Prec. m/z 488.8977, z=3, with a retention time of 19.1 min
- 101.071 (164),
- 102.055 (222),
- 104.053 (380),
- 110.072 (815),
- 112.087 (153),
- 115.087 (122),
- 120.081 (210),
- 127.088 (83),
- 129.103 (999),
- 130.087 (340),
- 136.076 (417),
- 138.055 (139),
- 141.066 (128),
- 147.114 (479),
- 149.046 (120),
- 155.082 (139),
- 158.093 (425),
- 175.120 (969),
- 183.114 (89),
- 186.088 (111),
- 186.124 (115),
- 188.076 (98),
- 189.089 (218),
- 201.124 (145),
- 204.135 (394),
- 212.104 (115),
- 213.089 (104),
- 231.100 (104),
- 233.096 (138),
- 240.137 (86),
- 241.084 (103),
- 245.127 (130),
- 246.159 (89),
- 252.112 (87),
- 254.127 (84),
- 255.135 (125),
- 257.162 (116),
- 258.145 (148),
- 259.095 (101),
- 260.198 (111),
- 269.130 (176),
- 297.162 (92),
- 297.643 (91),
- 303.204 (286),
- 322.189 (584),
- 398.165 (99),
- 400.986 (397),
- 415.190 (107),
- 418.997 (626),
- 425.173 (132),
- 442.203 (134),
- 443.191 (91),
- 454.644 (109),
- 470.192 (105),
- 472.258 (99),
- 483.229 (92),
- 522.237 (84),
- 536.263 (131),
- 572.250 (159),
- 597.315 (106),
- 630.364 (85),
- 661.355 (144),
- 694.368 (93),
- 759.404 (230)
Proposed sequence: NREHGYDRDFR [95%]
PTMs: none; Calculated mass: 1463.6654 Da; Intensity explained: 33%; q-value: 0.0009; Measured neutral mass: 1463.671 Da; Order taken from the database: N1-H4, Y6-D7, R8-D9
Ions assigned: 175.120 is y1 +R, 322.189 is y2 +F, 297.162 is y4(2+) +RD, 269.130 is b4(2+), 297.643 is b5(2+) +G, 572.250 is b9(2+), 158.093 is y1-NH3, 254.127 is b2-NH3, 102.055 is Imm-E, 110.072 is Imm-H, 112.087 is Imm-R-NH3, 120.081 is Imm-F, 136.076 is Imm-Y

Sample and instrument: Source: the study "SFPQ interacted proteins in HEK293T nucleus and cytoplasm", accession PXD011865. The sample derives from Homo sapiens. Recorded for this sample: strain: HEK293T; material: nuclear fraction; extract: anti-SFPQ immunoprecipitation. The proteins underwent trypsin digestion. Peptides were fragmented with HCD and the spectra were recorded on LTQ Orbitrap Elite.